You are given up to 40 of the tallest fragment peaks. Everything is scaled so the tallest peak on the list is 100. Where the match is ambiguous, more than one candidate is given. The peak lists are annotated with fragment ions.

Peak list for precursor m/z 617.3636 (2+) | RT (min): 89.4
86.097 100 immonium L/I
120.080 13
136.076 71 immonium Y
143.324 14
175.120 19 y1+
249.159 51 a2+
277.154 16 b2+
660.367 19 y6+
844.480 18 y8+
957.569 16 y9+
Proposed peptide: YILALTGDLVR
Confidence in the match: very likely, 90%
Modified residues: none
Molecular formula: C57H96N14O16
Calculated mass: 1232.7129 Da
Intensity explained: 92%
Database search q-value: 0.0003
Residues the ladder does not order: Y1-I2, A4-L5, T6-V10

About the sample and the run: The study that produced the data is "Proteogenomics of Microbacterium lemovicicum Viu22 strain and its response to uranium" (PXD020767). This one is from Microbacterium sp. LEw-1055. Proteins separated by SDS-PAGE, bands sliced and digested with trypsin; peptides analysed by nanoLC-MS/MS on a Q Exactive HF with a 180-min gradient. Recorded for this sample: strain: Viu22. Digestion: trypsin. Recorded on Q Exactive HF.